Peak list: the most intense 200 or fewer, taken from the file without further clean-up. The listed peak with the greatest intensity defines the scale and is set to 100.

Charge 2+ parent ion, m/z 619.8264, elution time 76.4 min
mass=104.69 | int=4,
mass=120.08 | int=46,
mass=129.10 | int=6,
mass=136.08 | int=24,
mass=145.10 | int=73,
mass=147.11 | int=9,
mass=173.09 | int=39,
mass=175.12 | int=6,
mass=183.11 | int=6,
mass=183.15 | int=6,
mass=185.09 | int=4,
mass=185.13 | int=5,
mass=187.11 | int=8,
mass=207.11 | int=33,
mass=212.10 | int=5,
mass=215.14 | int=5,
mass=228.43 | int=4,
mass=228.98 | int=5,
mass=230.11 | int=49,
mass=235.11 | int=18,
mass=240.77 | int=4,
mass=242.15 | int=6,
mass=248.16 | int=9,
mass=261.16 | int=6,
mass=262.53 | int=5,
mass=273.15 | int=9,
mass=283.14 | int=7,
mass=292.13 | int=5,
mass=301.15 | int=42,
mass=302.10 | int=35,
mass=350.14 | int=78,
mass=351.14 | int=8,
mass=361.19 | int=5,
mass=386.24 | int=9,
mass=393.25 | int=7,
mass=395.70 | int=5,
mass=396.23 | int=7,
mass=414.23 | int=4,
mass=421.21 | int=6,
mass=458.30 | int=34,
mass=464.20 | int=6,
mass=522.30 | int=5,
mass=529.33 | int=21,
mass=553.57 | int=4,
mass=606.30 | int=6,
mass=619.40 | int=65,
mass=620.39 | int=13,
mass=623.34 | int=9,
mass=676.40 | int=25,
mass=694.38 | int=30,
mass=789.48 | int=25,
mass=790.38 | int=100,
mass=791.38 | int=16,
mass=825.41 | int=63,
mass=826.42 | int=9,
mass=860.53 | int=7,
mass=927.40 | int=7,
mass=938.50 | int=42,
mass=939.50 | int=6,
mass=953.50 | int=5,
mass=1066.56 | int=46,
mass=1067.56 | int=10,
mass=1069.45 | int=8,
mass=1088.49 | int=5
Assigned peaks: 147.11 y1 +K, 393.25 y3 +FV, 522.30 y4 +E, 623.34 y5 +T, 694.38 y6 +A, 825.41 y7 +M, 938.50 y8 +I, 1066.56 y10 +GA, 173.09 b2 +TA, 230.11 b3 +G, 301.15 b4 +A, 414.23 b5 +I, 129.10 y1-18, 212.10 b3-18, 283.14 b4-18, 396.23 b5-18, 145.10 a2, 273.15 a4, 386.24 a5, 185.13 int(AI), 242.15 int(GAI), 120.08 imm F, 939.50 y8 isotope, 1067.56 y10 isotope
Interpretation: TAGAIMATEFVK (99%)
PTMs: none | Molecular formula: C55H91N13O17S | Calculated monoisotopic mass: 1237.6377 Da | Matched intensity: 45% | Bonds covered: 9 of 11 | Residues the ladder does not order: T1-A2, F10-V11
Likely co-fragmented peptide: LTHQSMDNAALFAPITK (3+), giving 215.14 b2, 248.16 y2, 458.30 y4, 529.33 y5, 676.40 y6, 789.48 y7, 860.53 y8, 927.40 b8

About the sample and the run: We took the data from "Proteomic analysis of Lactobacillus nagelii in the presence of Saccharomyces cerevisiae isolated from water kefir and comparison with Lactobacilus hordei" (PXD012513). Experimental condition: organism: Liquorilactobacillus hordei; strain: TMW 1.1822; material: whole culture cells; treatment: none (single culture); time: 10 hour; medium: water kefir medium. The enzyme used for digestion was trypsin. Mass spectrometer Q Exactive HF, fragmentation HCD.